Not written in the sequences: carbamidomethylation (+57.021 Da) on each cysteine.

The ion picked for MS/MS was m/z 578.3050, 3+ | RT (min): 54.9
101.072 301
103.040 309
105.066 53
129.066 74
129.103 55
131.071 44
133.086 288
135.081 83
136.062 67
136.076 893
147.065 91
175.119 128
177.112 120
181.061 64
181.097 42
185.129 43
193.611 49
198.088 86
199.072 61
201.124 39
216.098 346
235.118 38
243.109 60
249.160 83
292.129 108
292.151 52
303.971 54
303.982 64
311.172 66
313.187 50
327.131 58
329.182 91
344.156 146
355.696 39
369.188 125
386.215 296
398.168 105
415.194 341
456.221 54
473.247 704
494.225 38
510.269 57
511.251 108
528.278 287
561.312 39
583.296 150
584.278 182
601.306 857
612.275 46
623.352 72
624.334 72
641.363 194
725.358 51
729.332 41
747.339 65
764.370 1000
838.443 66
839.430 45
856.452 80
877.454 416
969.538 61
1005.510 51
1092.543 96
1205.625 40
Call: TNQAILSQLYQSPNR, 99%
Mods: none | Elemental formula: C74H121N23O25 | Error: +1.6 ppm | Share of listed intensity explained: 82% | Bond coverage: 12 of 14 | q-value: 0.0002 | Measured neutral mass: 1731.893 Da
Fragment matches:
y1: 175.119
y3: 386.215
y3 2+: 193.611
y4: 473.247
y5: 601.306
y6: 764.370
y7: 877.454
y8: 1005.510
y9: 1092.543
y10: 1205.625
b2: 216.098
b3: 344.156
b4: 415.194
b5: 528.278
b6: 641.363
b8: 856.452
b9: 969.538
y3-NH3: 369.188
y4-NH3: 456.221
y5-H2O: 583.296
y5-NH3: 584.278
y5-H2O 2+: 292.151
y6-NH3: 747.339
b2-H2O: 198.088
b2-NH3: 199.072
b3-NH3: 327.131
b4-NH3: 398.168
b5-H2O: 510.269
b5-NH3: 511.251
b6-H2O: 623.352
b6-NH3: 624.334
b8-H2O: 838.443
b8-NH3: 839.430
internal-AI: 185.129
internal-LS: 201.124
internal-NQ: 243.109
internal-YQ: 292.129
internal-LSQ-H2O: 311.172
internal-QAI: 313.187
internal-LSQ: 329.182
immonium Q: 101.072
immonium Y: 136.076

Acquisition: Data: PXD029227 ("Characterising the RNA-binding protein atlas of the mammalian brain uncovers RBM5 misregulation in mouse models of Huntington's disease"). In terms of species, the sample is from Mus musculus. Conditions of this sample: material: brain hemisphere dissociated cells; genotype: wild type (R6/2 littermate); treatment: UV cross-linked (254 nm); extract: oligo(dT) pull-down of RNA-bound peptides; method: Q Exactive HF, C18 nanoLC, DDA. Digested with trypsin. The peptide ions were fragmented by HCD.